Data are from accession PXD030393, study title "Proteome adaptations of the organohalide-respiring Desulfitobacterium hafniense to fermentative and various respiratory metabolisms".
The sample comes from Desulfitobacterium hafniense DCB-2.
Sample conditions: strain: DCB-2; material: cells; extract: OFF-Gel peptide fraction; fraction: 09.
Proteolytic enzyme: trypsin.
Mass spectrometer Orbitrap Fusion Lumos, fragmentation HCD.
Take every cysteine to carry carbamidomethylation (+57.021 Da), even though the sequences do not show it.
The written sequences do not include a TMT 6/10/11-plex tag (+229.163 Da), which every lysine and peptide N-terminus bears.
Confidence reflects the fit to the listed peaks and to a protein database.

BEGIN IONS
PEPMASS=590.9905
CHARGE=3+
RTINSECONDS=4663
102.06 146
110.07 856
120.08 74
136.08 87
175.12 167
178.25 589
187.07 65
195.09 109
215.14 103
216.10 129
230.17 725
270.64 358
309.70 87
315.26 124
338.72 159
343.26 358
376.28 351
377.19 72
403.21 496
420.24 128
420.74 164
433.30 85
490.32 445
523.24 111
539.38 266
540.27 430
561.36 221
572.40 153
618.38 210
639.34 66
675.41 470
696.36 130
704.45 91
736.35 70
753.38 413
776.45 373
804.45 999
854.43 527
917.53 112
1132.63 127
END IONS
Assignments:
102.06  Imm-E
110.07  Imm-H
120.08  Imm-F
175.12  y1
187.07  internal GE
195.09  internal HG
215.14  internal IT
216.10  internal TGG
230.17  cleaved tag
270.64  y5++
315.26  a1
343.26  b1
377.19  y8++
403.21  y4
490.32  b2
523.24  y5-NH3
540.27  y5
561.36  b3
618.38  b4
639.34  y6
675.41  b5
696.36  y7
736.35  y8-NH3
753.38  y8
776.45  a6
804.45  b6
854.43  y9
917.53  b7
1132.63  b10
ID: LFAGGEITGGVHGGNR
Chance of being right: 99%
Formula: C74[13C]4H124N23[15N]O23
Calculated monoisotopic mass: 1769.9376 Da
Precursor neutral mass: 1769.950 Da
Specificity: one end was not made by the enzyme
Order taken from the database: G13-N15